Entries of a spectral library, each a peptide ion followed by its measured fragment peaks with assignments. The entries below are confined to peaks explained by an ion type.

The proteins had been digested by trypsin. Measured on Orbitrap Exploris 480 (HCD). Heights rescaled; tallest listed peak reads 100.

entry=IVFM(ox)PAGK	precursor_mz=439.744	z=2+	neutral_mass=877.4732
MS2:
pic 120.081 intensité 10 imm. F
pic 129.102 intensité 6 y1-H2O
pic 130.086 intensité 2 y1-NH3
pic 141.103 intensité 2 PA-CO internal
pic 147.114 intensité 4 y1
pic 169.098 intensité 4 PA internal
pic 185.165 intensité 80 a2
pic 186.124 intensité 3 y2-H2O
pic 204.135 intensité 14 y2
pic 213.160 intensité 20 b2
pic 219.148 intensité 2 VF-CO internal
pic 226.119 intensité 4 PAG internal
pic 245.095 intensité 2 M(ox)P internal
pic 247.144 intensité 2 VF internal
pic 275.171 intensité 6 y3
pic 295.111 intensité 8 FM(ox) internal
pic 333.668 intensité 3 y6++
pic 354.213 intensité 7 y4-H2O
pic 372.224 intensité 100 y4
pic 394.180 intensité 2 VFM(ox) internal
pic 455.259 intensité 6 y5-CH4SO
pic 463.201 intensité 4 FM(ox)PA internal
pic 519.259 intensité 10 y5
pic 602.328 intensité 26 y6-CH4SO
pic 666.328 intensité 40 y6
pic 701.397 intensité 14 y7-CH4SO
pic 765.396 intensité 13 y7
END
Confidence: 99%

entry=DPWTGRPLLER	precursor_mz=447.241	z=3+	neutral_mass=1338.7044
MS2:
pic 159.092 intensité 39 imm. W
pic 175.119 intensité 33 y1
pic 185.092 intensité 36 a2
pic 195.078 intensité 6 b2-H2O
pic 213.087 intensité 11 b2
pic 408.902 intensité 11 y10+++
pic 420.757 intensité 19 y7++
pic 471.280 intensité 100 y8++
pic 555.315 intensité 9 y9-H2O++
pic 555.811 intensité 13 y9-NH3++
pic 564.320 intensité 92 y9++
pic 627.383 intensité 22 y5
END
Confidence: 99%

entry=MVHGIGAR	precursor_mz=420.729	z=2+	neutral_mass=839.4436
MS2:
pic 175.119 intensité 8 y1
pic 195.088 intensité 9 HG internal
pic 203.121 intensité 34 a2
pic 228.134 intensité 1 GIG internal
pic 231.116 intensité 3 b2
pic 237.135 intensité 5 VH internal
pic 286.151 intensité 3 y3-NH3
pic 303.179 intensité 8 y3
pic 305.674 intensité 100 y6++
pic 308.172 intensité 2 HGI internal
pic 350.165 intensité 5 b3-H2O
pic 355.209 intensité 6 y7++
pic 368.175 intensité 9 b3
pic 399.232 intensité 1 y4-NH3
pic 416.262 intensité 9 y4
pic 425.195 intensité 2 b4
pic 456.257 intensité 3 y5-NH3
pic 473.283 intensité 68 y5
pic 593.315 intensité 3 y6-NH3
pic 610.342 intensité 42 y6
pic 709.411 intensité 7 y7
END
Confidence: 99%